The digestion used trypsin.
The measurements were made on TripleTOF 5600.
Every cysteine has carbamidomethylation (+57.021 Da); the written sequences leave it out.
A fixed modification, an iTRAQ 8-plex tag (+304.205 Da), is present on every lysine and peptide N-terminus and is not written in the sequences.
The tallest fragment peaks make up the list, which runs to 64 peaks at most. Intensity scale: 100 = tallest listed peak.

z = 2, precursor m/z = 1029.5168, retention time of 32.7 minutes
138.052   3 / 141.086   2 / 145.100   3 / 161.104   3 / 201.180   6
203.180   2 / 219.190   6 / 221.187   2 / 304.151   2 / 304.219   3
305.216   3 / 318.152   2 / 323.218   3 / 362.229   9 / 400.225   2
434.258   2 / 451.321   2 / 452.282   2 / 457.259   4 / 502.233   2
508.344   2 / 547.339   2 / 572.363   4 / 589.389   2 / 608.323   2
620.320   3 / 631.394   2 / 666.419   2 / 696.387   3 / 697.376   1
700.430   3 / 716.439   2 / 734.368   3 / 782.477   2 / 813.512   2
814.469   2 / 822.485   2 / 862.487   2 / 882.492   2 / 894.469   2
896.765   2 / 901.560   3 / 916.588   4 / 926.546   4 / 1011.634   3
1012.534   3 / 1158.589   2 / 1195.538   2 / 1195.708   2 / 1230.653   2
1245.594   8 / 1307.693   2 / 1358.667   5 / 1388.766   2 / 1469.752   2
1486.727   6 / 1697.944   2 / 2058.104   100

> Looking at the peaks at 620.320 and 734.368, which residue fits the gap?
The interval measures 114.048 and matches asparagine (N), residue mass 114.043.

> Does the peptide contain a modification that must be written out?
No.

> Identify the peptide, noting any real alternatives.
GPIQISYNFNYGPAGR
Estimated probability: 99%
Next best: none in contention

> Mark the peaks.
362.229 [b1], 1486.727 [y13], 1358.667 [y12], 457.259 [y5], 572.363 [b3], 700.430 [b4], 620.320 [y6], 305.216 [intact tag], 734.368 [y7], 400.225 [y4], 813.512 [b5], 1307.693 [b9-NH3]

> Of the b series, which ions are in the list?
b1, b3, b4 and b5.

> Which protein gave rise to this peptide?
chitinase (Ahy_A01g003887, A0A445EUL2), residues 197 to 212; the same sequence is also encoded elsewhere (other genes: 1).

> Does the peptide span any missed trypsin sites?
Missed sites: 0.

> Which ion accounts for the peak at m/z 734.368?
The peak at m/z 734.368 is the ion y7, which here means the last 7 residues (NYGPAGR), charge 1+.